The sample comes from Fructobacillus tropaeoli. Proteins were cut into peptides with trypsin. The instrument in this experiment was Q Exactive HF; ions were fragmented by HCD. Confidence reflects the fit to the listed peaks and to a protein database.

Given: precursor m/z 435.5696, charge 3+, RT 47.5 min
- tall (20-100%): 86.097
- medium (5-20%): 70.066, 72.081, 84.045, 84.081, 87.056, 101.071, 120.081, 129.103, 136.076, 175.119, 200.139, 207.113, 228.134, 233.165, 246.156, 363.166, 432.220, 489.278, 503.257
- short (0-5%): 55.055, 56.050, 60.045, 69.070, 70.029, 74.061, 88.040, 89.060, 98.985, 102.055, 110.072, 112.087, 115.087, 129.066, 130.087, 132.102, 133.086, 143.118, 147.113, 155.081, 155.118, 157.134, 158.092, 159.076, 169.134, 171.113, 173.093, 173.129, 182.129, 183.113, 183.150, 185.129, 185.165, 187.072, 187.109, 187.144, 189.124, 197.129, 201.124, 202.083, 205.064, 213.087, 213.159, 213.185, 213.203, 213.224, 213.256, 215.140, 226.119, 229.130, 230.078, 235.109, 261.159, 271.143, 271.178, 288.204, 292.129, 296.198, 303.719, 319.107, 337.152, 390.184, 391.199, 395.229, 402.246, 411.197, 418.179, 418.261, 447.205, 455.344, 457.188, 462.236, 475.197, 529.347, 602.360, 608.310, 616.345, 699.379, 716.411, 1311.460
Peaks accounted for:
72.08 → imm(V)
84.05 → imm(E-18)
86.10 → imm(L/I)
87.06 → imm(N)
101.07 → imm(Q)
102.06 → imm(E)
112.09 → imm(R-17)
129.07 → internal AG
136.08 → imm(Y)
157.13 → internal LA-28
158.09 → y1-17
159.08 → internal GE-28
175.12 → y1
185.13 → internal LA
185.17 → internal VL-28
187.07 → internal GE
200.14 → internal QV-28
207.11 → a2
213.16 → internal VL
228.13 → internal QV
229.13 → y2-17
235.11 → b2
246.16 → y2
292.13 → internal YQ
363.17 → b3
391.20 → internal YQV
432.22 → y4
462.24 → b4
503.26 → y5
616.35 → y6
Likeliest peptide: AYQVLNLAGEAR
How sure: 99%
Chemical formula: C57H93N17O18
Precursor error: -1.1 ppm
Bond coverage: 8 of 11
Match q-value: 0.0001
Taxon: Fructobacillus tropaeoli
Observed mass: 1303.687 Da